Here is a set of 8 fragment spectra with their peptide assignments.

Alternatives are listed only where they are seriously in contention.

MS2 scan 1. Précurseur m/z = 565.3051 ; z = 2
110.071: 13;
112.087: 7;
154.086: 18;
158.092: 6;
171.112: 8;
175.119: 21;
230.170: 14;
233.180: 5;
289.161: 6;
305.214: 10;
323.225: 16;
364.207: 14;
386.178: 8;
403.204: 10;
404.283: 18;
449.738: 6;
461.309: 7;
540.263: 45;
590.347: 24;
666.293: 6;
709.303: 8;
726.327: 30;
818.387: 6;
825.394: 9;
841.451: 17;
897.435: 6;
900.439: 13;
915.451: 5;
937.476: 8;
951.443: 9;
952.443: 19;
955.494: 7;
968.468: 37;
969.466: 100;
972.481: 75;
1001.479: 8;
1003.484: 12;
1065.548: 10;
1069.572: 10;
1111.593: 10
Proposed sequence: (tmtpro)-VGEHNGGR (99%)
Modifications: a TMTpro tag on the N-terminus
Measured neutral mass: 1128.596 Da
Order taken from the database: none
What each peak is: 175.119 y1, 289.161 y3, 403.204 y4, 540.263 y5, 726.327 y7, 404.283 b1, 461.309 b2, 590.347 b3, 364.207 b4^2, 841.451 b5, 449.738 b6^2, 955.494 b7, 158.092 y1-NH3, 386.178 y4-NH3, 709.303 y7-NH3, 937.476 b7-H2O, 110.071 H immonium, 112.087 R-NH3 immonium, 305.214 tag ion

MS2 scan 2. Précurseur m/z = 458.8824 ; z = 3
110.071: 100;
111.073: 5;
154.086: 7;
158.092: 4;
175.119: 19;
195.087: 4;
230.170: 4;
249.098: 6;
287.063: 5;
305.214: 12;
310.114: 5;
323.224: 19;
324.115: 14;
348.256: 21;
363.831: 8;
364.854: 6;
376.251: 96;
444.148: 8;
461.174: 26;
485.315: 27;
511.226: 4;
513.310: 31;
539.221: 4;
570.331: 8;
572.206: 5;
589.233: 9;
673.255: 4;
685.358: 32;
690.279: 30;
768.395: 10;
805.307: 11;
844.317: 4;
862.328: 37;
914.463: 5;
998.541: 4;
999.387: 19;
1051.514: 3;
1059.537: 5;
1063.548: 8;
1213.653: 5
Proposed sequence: [+304.2071]-AHGDTQHC[+45.9877]R (90%)
Measured neutral mass: 1373.625 Da
What each peak is: 175.119 y1, 324.115 y2, 461.174 y3, 589.233 y4, 690.279 y5, 805.307 y6, 862.328 y7, 999.387 y8, 376.251 b1, 513.310 b2, 570.331 b3, 685.358 b4, 914.463 b6, 1051.514 b7, 158.092 y1-NH3, 444.148 y3-NH3, 572.206 y4-NH3, 673.255 y5-NH3, 844.317 y7-H2O, 768.395 b5-H2O, 348.256 a1, 485.315 a2, 195.087 internal HG, 287.063 internal HC[+45.9877], 310.114 internal HGD, 110.071 H immonium, 305.214 tag ion, 111.073 H immonium 13C

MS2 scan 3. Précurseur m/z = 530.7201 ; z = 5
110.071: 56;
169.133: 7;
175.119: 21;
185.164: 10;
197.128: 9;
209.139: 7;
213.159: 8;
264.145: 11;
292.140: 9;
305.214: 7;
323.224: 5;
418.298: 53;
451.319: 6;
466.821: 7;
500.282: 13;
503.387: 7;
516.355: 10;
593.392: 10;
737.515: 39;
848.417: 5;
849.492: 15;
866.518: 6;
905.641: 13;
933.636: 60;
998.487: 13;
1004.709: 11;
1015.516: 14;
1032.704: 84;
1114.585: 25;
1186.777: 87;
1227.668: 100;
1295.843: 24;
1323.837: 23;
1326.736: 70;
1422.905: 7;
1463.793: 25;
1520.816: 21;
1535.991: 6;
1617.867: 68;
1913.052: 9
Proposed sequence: [+304.2071]-K[+304.2071]PVVPGHVLVC[+45.9877]PLRPVER (90%)
Measured neutral mass: 2648.564 Da
What each peak is: 175.119 y1, 500.282 y4, 866.518 y7, 1015.516 y8, 1114.585 y9, 1227.668 y10, 1326.736 y11, 1463.793 y12, 1520.816 y13, 1617.867 y14, 1913.052 y17, 737.515 b1, 933.636 b3, 1032.704 b4, 1186.777 b6, 1323.837 b7, 1422.905 b8, 1535.991 b9, 849.492 y7-NH3, 998.487 y8-NH3, 905.641 a3, 1004.709 a4, 1295.843 a7, 169.133 internal PV-CO, 185.164 internal VL-CO, 197.128 internal PV, 213.159 internal VL, 292.140 internal PGH, 110.071 H immonium, 305.214 tag ion

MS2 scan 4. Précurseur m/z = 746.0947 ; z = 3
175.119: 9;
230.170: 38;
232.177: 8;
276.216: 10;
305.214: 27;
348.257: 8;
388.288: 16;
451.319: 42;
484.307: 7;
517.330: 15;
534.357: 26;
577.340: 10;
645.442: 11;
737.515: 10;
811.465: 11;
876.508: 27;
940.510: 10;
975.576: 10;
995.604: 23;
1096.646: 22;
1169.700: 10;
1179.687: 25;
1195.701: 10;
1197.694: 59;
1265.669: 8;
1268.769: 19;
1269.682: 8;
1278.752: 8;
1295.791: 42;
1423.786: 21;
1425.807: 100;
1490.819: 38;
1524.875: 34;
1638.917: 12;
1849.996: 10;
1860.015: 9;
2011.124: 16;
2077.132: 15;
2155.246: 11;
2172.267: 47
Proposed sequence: (tmtpro)-K(tmtpro)EETTVEVNM(ox)K(tmtpro) (99%)
Modifications: a TMTpro tag on the N-terminus, a TMTpro tag on K1, oxidation on M10 and a TMTpro tag on K11
Measured neutral mass: 2235.262 Da
Order taken from the database: none
What each peak is: 451.319 y1, 811.465 y4, 940.510 y5, 737.515 b1, 995.604 b3, 1096.646 b4, 1197.694 b5, 1425.807 b7, 1524.875 b8, 1638.917 b9, 534.357 y2-CH4SO, 876.508 y5-CH4SO, 975.576 y6-CH4SO, 1179.687 b5-H2O, 1278.752 b6-H2O, 1169.700 a5, 305.214 tag ion

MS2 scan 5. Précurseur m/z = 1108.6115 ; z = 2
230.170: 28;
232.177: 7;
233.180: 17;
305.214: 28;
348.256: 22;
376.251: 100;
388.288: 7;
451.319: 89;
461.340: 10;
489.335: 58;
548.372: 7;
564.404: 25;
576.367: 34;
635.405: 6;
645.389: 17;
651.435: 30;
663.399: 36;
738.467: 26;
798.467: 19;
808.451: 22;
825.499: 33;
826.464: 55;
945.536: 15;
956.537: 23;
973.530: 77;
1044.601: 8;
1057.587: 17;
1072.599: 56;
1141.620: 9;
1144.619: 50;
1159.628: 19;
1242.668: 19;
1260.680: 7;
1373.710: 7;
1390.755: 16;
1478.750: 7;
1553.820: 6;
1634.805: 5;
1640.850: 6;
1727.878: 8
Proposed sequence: (tmtpro)-AISSYFVSTMSSSIK(tmtpro) (99%)
Modifications: a TMTpro tag on the N-terminus and a TMTpro tag on K15
Measured neutral mass: 2215.208 Da
Order taken from the database: none
What each peak is: 451.319 y1, 564.404 y2, 651.435 y3, 738.467 y4, 825.499 y5, 956.537 y6, 1057.587 y7, 1144.619 y8, 1390.755 y10, 1553.820 y11, 1640.850 y12, 1727.878 y13, 376.251 b1, 489.335 b2, 576.367 b3, 663.399 b4, 826.464 b5, 973.530 b6, 1072.599 b7, 1159.628 b8, 1260.680 b9, 1478.750 b11, 645.389 b4-H2O, 808.451 b5-H2O, 1141.620 b8-H2O, 1242.668 b9-H2O, 1373.710 b10-H2O, 1634.805 b13-H2O, 348.256 a1, 461.340 a2, 548.372 a3, 635.405 a4, 798.467 a5, 945.536 a6, 1044.601 a7, 305.214 tag ion

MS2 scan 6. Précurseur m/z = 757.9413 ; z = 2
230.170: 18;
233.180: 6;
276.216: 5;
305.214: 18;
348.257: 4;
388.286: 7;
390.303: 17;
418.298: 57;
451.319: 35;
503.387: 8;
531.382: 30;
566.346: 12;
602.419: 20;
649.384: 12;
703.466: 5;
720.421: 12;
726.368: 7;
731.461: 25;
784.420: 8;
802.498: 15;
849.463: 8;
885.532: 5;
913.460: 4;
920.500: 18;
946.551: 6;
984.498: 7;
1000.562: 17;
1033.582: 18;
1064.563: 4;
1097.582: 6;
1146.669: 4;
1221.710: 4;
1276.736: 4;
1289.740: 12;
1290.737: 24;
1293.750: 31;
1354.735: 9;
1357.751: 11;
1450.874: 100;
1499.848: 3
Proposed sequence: (tmtpro)-LLAEMDSK(tmtpro) (95%)
Modifications: a TMTpro tag on the N-terminus and a TMTpro tag on K8
Measured neutral mass: 1513.868 Da
Order taken from the database: M5-S7
What each peak is: 451.319 y1, 784.420 y4, 913.460 y5, 984.498 y6, 1097.582 y7, 418.298 b1, 531.382 b2, 602.419 b3, 731.461 b4, 1064.563 b7, 390.303 a1, 503.387 a2, 703.466 a4, 305.214 tag ion

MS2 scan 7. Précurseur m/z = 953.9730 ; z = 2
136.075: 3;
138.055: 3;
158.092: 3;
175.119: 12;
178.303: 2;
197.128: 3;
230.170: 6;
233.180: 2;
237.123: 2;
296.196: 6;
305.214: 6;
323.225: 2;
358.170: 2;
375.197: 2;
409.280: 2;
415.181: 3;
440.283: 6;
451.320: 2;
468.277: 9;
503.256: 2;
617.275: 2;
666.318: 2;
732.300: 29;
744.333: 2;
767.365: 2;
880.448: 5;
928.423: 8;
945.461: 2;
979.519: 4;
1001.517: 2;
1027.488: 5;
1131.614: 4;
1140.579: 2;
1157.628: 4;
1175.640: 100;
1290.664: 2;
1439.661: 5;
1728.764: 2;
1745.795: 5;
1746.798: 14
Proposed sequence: [+304.2071]-YC[+45.9877]DPVVLTYQAER (90%)
Measured neutral mass: 1905.931 Da
What each peak is: 175.119 y1, 375.197 y3, 503.256 y4, 666.318 y5, 767.365 y6, 880.448 y7, 979.519 y8, 1175.640 y10, 1290.664 y11, 1439.661 y12, 468.277 b1, 617.275 b2, 732.300 b3, 928.423 b5, 1027.488 b6, 1140.579 b7, 158.092 y1-NH3, 358.170 y3-NH3, 1157.628 y10-H2O, 440.283 a1, 945.461 parent-NH3^2, 197.128 internal PV, 296.196 internal PVV, 409.280 internal PVVL, 136.075 Y immonium, 305.214 tag ion

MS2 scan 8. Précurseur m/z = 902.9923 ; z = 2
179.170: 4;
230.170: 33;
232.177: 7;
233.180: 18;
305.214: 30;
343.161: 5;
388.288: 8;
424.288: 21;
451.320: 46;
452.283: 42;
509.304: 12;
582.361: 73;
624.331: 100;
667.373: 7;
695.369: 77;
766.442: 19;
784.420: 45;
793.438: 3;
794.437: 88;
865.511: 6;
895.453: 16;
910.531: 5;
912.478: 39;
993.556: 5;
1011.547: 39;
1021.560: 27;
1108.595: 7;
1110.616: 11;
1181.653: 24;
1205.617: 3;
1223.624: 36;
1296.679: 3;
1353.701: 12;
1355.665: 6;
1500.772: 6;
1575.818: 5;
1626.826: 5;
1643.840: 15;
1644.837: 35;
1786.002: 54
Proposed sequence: (tmtpro)-FGDAVVQSDMK(tmtpro) (99%)
Modifications: a TMTpro tag on the N-terminus and a TMTpro tag on K11
Measured neutral mass: 1803.970 Da
Order taken from the database: none
What each peak is: 451.320 y1, 582.361 y2, 784.420 y4, 912.478 y5, 1011.547 y6, 1110.616 y7, 1181.653 y8, 1296.679 y9, 1353.701 y10, 452.283 b1, 509.304 b2, 624.331 b3, 695.369 b4, 794.437 b5, 1021.560 b7, 1108.595 b8, 1223.624 b9, 895.453 y5-NH3, 1205.617 b9-H2O, 424.288 a1, 667.373 a4, 766.442 a5, 343.161 internal GDAV, 305.214 tag ion

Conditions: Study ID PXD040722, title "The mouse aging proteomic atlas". The sample comes from Mus musculus. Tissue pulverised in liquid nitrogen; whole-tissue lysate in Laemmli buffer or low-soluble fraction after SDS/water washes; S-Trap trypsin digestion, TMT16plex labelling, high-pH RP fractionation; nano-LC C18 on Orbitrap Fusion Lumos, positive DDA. Cleavage enzyme: trypsin. Tandem mass spectra were obtained on Orbitrap Fusion Lumos.